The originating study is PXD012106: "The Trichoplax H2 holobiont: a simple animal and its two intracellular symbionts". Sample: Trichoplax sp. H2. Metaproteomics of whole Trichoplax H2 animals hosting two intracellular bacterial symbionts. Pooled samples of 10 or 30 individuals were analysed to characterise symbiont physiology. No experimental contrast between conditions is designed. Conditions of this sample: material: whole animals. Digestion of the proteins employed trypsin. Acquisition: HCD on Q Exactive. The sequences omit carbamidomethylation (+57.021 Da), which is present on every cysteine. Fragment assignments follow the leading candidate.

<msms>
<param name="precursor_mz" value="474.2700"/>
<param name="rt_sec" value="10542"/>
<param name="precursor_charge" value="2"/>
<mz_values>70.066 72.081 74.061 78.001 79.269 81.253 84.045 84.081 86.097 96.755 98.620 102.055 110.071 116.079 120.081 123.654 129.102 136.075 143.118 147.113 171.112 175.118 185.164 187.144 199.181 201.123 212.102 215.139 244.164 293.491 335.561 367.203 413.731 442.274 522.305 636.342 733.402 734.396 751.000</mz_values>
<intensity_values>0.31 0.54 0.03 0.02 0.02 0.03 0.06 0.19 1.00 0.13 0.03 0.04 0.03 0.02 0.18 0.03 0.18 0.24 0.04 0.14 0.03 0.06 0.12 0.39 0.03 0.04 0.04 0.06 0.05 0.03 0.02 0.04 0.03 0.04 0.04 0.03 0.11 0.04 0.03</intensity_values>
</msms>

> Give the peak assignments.
- imm. L/I, 86.097
- a2, 187.144
- imm. P, 70.066
- imm. F, 120.081
- y6, 733.402
- y1, 175.118
- b2, 215.139
- int. PN, 212.102
- y6²⁺, 367.203
- y4, 522.305
- int. IS, 201.123
- y5, 636.342
- a1, 74.061

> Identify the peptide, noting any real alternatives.
TLPNISFR - 90%

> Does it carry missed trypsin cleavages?
It has none.

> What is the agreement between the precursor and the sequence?
The calculated m/z comes out at 474.2691, for an error of +1.9 ppm.

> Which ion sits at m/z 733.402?
For m/z 733.402, the assignment is y6: the last 6 residues (PNISFR), charge 1+.

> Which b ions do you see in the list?
b2.